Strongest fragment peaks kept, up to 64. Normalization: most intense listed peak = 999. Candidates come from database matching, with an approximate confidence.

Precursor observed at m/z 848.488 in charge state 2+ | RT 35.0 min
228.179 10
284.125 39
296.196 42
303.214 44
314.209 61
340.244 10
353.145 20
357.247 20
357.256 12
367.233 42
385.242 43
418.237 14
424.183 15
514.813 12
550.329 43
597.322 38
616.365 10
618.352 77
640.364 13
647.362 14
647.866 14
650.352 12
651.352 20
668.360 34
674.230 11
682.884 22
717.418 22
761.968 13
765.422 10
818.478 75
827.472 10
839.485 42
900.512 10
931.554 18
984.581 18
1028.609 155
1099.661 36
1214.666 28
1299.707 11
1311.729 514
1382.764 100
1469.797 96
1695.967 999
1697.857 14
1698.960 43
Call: LLSAPDAPITVTVDRK
Confidence: 0.50
Lower-ranked matches: LISAPDAPITVTVDRK (0.50)
Mass alone cannot separate the I and L versions.
Assigned peaks for the leading candidate: 284.125 [int APD], 296.196 [b3-18], 303.214 [y2], 314.209 [b3], 357.247 [a4], 367.233 [b4-18], 385.242 [b4], 418.237 [y3], 514.813 [y9(2+)], 550.329 [y10(2+)], 597.322 [b6], 618.352 [y5], 640.364 [a7], 647.362 [y12-18(2+)], 647.866 [y12-17(2+)], 650.352 [b7-18], 668.360 [b7], 682.884 [y13-18(2+)], 717.418 [y6], 765.422 [b8], 818.478 [y7], 839.485 [precursor-18(2+)], 931.554 [y8], 1028.609 [y9], 1099.661 [y10], 1214.666 [y11], 1311.729 [y12], 1382.764 [y13], 1469.797 [y14], 1695.967 [precursor]

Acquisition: Species: Caulobacter vibrioides NA1000. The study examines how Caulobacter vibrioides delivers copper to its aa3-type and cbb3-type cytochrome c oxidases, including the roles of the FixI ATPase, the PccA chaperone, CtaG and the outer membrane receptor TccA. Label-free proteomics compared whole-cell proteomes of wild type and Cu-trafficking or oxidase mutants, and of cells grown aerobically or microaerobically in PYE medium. Sample conditions: strain: NA1000; material: whole cells. Cleavage enzyme: trypsin. Instrument for these spectra: timsTOF Pro.